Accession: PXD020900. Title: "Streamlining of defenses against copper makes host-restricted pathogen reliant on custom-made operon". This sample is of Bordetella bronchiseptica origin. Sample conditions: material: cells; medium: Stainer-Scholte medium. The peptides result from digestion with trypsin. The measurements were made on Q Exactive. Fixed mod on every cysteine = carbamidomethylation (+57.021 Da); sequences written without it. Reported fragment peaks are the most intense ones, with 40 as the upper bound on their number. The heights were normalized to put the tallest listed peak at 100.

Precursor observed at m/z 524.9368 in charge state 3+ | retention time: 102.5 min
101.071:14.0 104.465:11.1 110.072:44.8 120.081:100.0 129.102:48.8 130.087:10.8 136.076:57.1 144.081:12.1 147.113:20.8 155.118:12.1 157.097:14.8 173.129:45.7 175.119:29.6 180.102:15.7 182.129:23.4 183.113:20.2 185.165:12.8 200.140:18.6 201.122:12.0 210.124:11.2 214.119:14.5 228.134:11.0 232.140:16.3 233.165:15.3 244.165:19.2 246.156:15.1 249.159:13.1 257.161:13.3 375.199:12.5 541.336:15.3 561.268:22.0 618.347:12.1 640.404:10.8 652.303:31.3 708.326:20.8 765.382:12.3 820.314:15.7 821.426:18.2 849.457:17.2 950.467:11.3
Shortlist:
1. KLEAVVIDDGCEPK | 90%
Mods: only the fixed ones
Monoisotopic mass: 1571.7865 Da
Intensity explained: 17%
Bonds covered: 5 of 13
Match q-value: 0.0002
Source protein: Leucine-, isoleucine-, valine-, threonine-, and alanine-binding protein (braC, A0ABR4RJI8)
Taxon: Bordetella bronchiseptica
Neutral mass: 1571.789 Da
Order taken from the database: K1-V5, D8-E12
Fragment ions: 129.102: y(1)-H2O; 130.087: y(1)-NH3; 147.113: y(1); 244.165: y(2); 541.336: b(5); 640.404: b(6); 820.314: y(7)